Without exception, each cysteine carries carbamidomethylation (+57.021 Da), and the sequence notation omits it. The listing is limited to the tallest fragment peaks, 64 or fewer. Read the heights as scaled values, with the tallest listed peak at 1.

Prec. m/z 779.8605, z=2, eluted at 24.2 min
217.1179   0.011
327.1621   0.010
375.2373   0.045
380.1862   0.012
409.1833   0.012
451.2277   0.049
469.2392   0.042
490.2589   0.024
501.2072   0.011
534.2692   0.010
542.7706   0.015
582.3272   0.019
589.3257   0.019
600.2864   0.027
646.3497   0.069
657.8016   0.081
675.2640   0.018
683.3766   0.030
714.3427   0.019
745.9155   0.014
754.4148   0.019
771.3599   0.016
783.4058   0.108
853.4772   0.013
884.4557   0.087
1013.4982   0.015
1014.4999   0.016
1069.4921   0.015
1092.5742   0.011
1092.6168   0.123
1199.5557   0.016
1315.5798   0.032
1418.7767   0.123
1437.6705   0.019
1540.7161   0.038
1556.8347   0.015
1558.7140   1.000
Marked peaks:
375.2373 y_3
490.2589 y_4
589.3257 y_5
646.3497 y_6
783.4058 y_7
884.4557 y_8
1013.4982 y_9
542.7706 y_10(2+)
1199.5557 y_11
600.2864 y_11(2+)
657.8016 y_12(2+)
714.3427 y_13(2+)
675.2640 b_6
534.2692 y_10-NH3(2+)
771.3599 prec-NH3(2+)
1558.7140 prec
409.1833 internal-HGVD
1014.4999 y_9 iso1
Candidate: MIDDAETHGVDLSR, 99%
Elemental formula: C63H103N19O25S | Calculated monoisotopic mass: 1557.7093 Da | Share of listed intensity explained: 73% | Protein: N-acyl-D-glucosamine 2-epimerase (CCNA_03732, A0A0H3CCZ1) | Position in protein: 270-283 | Organism: Caulobacter vibrioides | Neutral mass: 1557.706 Da | Residues whose order the peaks leave open: L12-R14

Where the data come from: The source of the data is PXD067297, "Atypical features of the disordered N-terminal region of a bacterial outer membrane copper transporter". Source organism: Caulobacter vibrioides NA1000. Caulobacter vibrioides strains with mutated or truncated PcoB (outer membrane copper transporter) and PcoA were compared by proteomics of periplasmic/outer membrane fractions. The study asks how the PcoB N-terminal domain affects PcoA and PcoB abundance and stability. Digestion of the proteins employed trypsin. Instrument used: timsTOF Pro.